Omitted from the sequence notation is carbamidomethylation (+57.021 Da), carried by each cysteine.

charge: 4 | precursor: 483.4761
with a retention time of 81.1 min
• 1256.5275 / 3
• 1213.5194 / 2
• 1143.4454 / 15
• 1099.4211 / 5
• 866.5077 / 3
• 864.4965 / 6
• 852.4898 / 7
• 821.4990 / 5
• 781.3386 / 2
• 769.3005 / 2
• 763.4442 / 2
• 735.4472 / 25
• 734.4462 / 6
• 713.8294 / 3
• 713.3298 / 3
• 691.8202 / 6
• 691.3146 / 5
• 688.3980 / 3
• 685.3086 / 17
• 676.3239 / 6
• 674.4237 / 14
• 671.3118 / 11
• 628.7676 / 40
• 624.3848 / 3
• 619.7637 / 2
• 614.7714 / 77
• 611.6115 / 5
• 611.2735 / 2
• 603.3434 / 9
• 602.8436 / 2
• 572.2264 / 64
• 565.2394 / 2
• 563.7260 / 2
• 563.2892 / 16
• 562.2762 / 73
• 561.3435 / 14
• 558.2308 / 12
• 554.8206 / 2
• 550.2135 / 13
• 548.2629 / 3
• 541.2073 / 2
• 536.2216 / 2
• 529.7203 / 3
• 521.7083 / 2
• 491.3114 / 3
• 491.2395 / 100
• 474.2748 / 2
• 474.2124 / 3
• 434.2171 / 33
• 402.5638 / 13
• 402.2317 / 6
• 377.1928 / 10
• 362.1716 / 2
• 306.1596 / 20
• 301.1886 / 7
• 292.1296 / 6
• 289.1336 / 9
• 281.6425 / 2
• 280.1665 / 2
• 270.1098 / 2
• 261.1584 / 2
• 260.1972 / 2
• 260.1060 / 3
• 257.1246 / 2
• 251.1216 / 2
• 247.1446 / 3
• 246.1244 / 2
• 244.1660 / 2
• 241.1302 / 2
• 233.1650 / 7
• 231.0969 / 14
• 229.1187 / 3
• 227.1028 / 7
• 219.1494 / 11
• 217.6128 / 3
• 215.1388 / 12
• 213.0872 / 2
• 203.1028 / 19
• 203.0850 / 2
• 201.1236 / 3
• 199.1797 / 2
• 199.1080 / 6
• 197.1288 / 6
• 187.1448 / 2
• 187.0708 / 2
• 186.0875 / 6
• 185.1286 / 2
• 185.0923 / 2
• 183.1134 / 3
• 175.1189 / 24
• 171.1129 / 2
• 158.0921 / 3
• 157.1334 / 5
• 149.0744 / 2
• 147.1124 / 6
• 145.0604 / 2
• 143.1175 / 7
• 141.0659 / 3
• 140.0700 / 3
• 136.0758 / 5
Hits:
#1 VFMQPASEGTGIIAGGAMR with a calcium ion in place of two protons (+37.947 Da) (unlocalised) [0.90]
Source protein: Small ribosomal subunit protein uS5 (rpsE, P0A7W3) | Location: 94-112
Labelled peaks: 158.09 = y1-NH3; 175.12 = y1; 186.09 = int. AGG; 217.61 = y4²⁺; 219.15 = a2; 246.12 = y5²⁺; 247.14 = b2; 257.12 = int. AGGA; 260.11 = int. GAM; 281.64 = y6²⁺; 289.13 = y2-NH3; 306.16 = y2; 377.19 = y3; 434.22 = y4; 474.21 = y5-NH3; 491.24 = y5; 562.28 = y6; 713.33 = y15²⁺; 713.83 = y15²⁺ isotope; 1143.45 = b11; 1256.53 = b12

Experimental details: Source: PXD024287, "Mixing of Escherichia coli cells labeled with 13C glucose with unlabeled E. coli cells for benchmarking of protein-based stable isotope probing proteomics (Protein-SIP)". The origin of the sample is Escherichia coli. Conditions of this sample: strain: K-12; material: cell pellet; medium: M9 minimal medium with glucose. Digestion protease: trypsin. The mass spectrometer used was Q Exactive Plus, with HCD as the fragmentation method.